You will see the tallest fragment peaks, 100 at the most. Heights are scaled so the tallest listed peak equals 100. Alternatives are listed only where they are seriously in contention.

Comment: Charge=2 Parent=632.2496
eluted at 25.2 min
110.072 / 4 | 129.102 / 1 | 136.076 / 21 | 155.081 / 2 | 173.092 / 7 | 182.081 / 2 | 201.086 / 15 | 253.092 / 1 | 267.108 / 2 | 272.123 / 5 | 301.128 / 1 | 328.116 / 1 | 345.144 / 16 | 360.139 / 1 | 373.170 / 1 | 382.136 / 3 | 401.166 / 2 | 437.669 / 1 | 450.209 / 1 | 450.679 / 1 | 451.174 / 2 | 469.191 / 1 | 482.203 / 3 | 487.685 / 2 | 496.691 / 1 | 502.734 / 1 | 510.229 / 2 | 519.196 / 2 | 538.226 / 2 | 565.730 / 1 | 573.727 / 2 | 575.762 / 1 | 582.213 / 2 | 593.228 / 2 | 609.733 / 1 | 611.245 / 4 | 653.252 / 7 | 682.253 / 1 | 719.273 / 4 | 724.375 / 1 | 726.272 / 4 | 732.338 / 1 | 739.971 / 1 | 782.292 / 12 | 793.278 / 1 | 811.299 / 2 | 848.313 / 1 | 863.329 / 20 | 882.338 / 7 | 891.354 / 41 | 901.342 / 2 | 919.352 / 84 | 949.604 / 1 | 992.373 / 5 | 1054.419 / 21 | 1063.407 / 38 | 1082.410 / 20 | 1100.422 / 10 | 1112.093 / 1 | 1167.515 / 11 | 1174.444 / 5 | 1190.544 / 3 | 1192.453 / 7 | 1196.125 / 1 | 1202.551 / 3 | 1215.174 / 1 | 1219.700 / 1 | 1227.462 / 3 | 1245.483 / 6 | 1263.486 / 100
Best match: AEAEHDEHYY
Reliability: firm, 99%
Share of listed intensity explained: 85%
Bond coverage: 9 of 9
Protein match: RNA polymerase-associated protein CTR9 homolog (CTR9, Q6PD62)
Taxon: Homo sapiens
Observed mass: 1262.485 Da
Order not fixed by the main ion series: none
Labelled peaks: [(110.072, "immonium H"), (136.076, "immonium Y"), (173.092, "a2"), (182.081, "y1"), (201.086, "b2"), (253.092, "internal HD"), (267.108, "internal EH"), (272.123, "b3"), (301.128, "internal HY"), (345.144, "y2"), (373.170, "a4"), (382.136, "internal EHD"), (401.166, "b4"), (451.174, "b8-H2O^2"), (482.203, "y3"), (487.685, "y7-H2O^2"), (496.691, "y7^2"), (510.229, "a5"), (519.196, "internal HDEH"), (538.226, "b5"), (593.228, "y4-H2O"), (611.245, "y4"), (653.252, "b6"), (726.272, "y5"), (782.292, "b7"), (863.329, "y6"), (891.354, "a8"), (901.342, "b8-H2O"), (919.352, "b8"), (992.373, "y7"), (1054.419, "a9"), (1063.407, "y8"), (1082.410, "b9"), (1174.444, "y9-H2O"), (1192.453, "y9"), (1263.486, "precursor")]

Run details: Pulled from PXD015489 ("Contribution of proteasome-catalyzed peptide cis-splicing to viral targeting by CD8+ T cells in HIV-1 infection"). Species of origin: Homo sapiens. The study asks whether proteasome-catalyzed peptide cis-splicing generates HLA class I-bound HIV-1 epitopes on infected cells. HLA-I peptides were immunoprecipitated from HIV-1-infected and uninfected human cell lines (C8166 T cells and CD4.221 single HLA allele transfectants) and sequenced de novo by LC-MS/MS to find spliced viral peptides. Experimental condition: strain: C8166; material: T cell line cells; treatment: HIV-1 IIIB infection; extract: HLA class I-bound peptides (W6/32 immunoprecipitation). The peptides under study were measured in the absence of a protease digestion step. The instrument used was Orbitrap Fusion Lumos.